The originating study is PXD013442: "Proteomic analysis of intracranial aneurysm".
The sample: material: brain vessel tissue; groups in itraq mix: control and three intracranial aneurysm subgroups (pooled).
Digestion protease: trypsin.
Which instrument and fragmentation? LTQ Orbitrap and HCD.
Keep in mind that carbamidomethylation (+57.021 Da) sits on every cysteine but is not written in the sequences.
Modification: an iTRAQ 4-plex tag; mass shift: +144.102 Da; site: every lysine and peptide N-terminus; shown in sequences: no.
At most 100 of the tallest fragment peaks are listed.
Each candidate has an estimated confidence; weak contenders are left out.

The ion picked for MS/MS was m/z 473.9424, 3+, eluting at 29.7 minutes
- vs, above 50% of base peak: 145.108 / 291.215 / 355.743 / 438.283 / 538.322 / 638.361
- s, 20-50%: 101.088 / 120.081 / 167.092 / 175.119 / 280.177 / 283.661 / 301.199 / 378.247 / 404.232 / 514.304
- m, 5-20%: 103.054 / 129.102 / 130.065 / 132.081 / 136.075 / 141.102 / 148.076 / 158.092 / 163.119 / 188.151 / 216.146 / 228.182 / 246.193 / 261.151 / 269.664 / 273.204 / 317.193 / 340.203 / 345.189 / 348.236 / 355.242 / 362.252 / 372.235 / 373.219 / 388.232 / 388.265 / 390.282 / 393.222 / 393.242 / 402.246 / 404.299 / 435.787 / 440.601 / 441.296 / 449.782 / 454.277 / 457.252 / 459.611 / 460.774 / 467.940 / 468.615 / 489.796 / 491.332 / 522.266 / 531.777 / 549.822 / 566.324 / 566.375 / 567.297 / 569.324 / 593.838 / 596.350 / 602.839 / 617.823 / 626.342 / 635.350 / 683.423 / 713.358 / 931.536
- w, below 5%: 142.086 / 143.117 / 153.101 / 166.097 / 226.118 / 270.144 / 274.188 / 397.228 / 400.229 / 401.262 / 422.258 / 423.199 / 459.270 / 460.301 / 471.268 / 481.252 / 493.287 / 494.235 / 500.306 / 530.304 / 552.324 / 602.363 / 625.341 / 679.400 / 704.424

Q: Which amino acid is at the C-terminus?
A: R, arginine.

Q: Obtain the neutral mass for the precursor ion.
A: Multiplying (m/z − 1.00728) by 3 gives a neutral mass of 1418.805 Da.

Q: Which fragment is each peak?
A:
175.119 y1 +R
393.222 y3 +AF
522.266 y4 +E
635.350 y5 +I
454.277 y6²⁺ +K
489.796 y7²⁺ +A
538.322 y8²⁺ +P
602.839 y9²⁺ +E
216.146 b1 +A
345.189 b2 +E
393.242 b5²⁺ +PAK
449.782 b6²⁺ +I
514.304 b7²⁺ +E
549.822 b8²⁺ +A
158.092 y1-NH3
593.838 y9-H2O²⁺
188.151 a1
317.193 a2
467.940 precursor-H2O³⁺
441.296 PAK internal
683.423 PAKIE internal
120.081 imm F
145.108 whole tag

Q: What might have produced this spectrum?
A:
1. AEPAKIEAFR (0.99)

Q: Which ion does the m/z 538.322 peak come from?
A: At m/z 538.322 the ion is y8²⁺, which denotes the last 8 residues (PAKIEAFR), charge 2+.

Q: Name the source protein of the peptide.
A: Phosphoglycerate kinase 1 (PGK1, P00558), residues 142 to 151.

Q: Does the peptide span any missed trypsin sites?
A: The enzyme failed to cut after K5, giving a count of 1.

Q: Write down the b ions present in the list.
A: b1, b2, b5, b6, b7 and b8.